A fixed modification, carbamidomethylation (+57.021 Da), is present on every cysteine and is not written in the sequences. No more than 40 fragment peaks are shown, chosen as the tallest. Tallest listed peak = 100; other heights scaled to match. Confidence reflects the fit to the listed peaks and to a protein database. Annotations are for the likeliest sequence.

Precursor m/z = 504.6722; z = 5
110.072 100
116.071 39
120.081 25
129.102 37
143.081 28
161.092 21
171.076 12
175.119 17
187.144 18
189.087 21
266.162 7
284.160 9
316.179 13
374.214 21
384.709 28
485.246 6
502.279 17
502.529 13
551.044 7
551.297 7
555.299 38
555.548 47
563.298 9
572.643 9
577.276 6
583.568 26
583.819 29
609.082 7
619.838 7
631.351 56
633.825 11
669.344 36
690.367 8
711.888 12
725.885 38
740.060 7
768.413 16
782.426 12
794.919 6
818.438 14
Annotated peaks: 110.072 [imm(H)], 161.092 [a2], 171.076 [b2-H2O], 175.119 [y1], 189.087 [b2], 266.162 [internal-HK], 284.160 [b3-H2O], 316.179 [y5^2], 374.214 [y3], 384.709 [y6^2], 485.246 [y4-H2O], 631.351 [y5], 740.060 [y19^3], 768.413 [y6]
First choice: STLPDADREREAILAIHKEAQR
Match confidence: 0.90
Modifications: none
Chemical formula: C106H179N35O36
Monoisotopic mass: 2518.3252 Da
Precursor error: -0.2 ppm
Matched intensity: 40%
Bond coverage: 6 of 21
Taxon: Homo sapiens
Neutral mass: 2518.325 Da
Stretches of unproven order: S1-T2, P4-I16, K18-E19, A20-Q21

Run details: Sample origin: Homo sapiens. The sample: material: peripheral blood mononuclear cells; treatment: inflammatory stimulation plus dexamethasone; extract: nuclear proteins; method: Q Exactive LC-MS/MS. Enzyme: trypsin. The method of fragmentation was HCD.